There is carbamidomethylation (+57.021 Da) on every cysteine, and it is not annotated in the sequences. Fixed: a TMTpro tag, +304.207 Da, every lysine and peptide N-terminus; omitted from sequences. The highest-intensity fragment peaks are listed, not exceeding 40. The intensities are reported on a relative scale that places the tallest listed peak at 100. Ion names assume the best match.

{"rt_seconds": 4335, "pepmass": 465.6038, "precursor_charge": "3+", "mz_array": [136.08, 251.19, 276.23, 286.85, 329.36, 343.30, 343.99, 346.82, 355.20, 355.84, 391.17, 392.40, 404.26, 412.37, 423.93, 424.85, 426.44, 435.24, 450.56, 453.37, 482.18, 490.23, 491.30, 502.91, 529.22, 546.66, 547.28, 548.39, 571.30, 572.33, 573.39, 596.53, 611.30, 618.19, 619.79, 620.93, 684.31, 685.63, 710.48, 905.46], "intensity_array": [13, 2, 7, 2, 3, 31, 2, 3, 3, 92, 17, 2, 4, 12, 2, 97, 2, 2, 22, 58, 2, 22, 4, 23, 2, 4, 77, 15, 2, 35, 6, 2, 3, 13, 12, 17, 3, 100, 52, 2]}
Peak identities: 276.23 -> y2 +TR, 391.17 -> y3 +D, 490.23 -> y4 +V, 547.28 -> y5 +G, 710.48 -> y6 +Y, 355.84 -> y6++, 412.37 -> y7++ +I, 404.26 -> b1 +V, 572.33 -> b3 +PA, 685.63 -> b4 +I, 343.30 -> b4++, 424.85 -> b5++ +Y, 905.46 -> b6 +G, 453.37 -> b6++, 502.91 -> b7++ +V, 611.30 -> b9++ +DT, 346.82 -> y6-H2O++, 136.08 -> immonium Y, 491.30 -> y4 iso1, 548.39 -> y5 iso1, 573.39 -> b3 iso1
Proposed peptide: VPAIYGVDTR - confident
Molecular formula: C57[13C]7H104N14[15N]2O18; Precursor error: +0.4 ppm; Share of listed intensity explained: 87%; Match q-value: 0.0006; Source protein: Carbamoyl-phosphate synthase [ammonia], mitochondrial (Cps1, Q8C196); Order taken from the database: P2-A3

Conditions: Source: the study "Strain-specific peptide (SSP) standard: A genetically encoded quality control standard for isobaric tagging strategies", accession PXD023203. The sample comes from Mus musculus. Sample details: material: liver; mixed channels: liver from 8 mouse strains (129S1/SvImJ, A/J, C57BL/6J, CAST/EiJ, NOD/ShiLtJ, NZO/HlLtJ, PWK/PhJ, WSB/EiJ). The sample was digested using trypsin. Instrument used: Orbitrap Eclipse. Fragmentation used: CID. The fragment scans are low resolution (about ±0.5 m/z).